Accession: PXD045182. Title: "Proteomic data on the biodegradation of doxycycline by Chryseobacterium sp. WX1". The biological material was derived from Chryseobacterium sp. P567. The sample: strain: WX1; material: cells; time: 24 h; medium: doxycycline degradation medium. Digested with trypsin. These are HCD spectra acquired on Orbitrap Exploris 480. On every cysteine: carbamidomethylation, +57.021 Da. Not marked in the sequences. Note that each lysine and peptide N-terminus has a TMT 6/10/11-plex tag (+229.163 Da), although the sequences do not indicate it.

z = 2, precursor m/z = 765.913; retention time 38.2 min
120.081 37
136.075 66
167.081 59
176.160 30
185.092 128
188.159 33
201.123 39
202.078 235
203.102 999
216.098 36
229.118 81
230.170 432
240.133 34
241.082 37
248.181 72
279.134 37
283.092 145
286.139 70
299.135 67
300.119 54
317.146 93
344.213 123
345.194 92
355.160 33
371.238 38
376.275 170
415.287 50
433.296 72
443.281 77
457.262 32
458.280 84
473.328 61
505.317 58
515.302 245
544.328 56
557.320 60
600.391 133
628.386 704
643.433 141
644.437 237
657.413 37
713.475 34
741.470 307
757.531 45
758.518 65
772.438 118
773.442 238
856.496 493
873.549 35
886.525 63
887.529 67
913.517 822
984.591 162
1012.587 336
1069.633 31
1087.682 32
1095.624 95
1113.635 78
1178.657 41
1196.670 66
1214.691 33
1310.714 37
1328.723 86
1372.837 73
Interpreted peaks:
- y2 +PS, 203.102
- y3 +N, 317.146
- b1 +D, 345.194
- b2 +L, 458.280
- b3 +G, 515.302
- b4 +I, 628.386
- b5 +L, 741.470
- b6 +D, 856.496
- b7 +G, 913.517
- b8 +V, 1012.587
- b9 +T, 1113.635
- b10 +T, 1214.691
- b11 +N, 1328.723
- y2-H2O, 185.092
- y3-H2O, 299.135
- y3-NH3, 300.119
- b9-H2O, 1095.624
- b10-H2O, 1196.670
- b11-H2O, 1310.714
- a4, 600.391
- a5, 713.475
- a8, 984.591
- int(VT), 201.123
- int(TN), 216.098
- int(LD), 229.118
- int(LDG), 286.139
- tag ion, 230.170
Peptide candidates:
1. DLGILDGVTTNPS, probability 0.99
Calculated mass: 1529.8140 Da | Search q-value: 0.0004 | Measured neutral mass: 1529.811 Da | Termini: one end was not made by the enzyme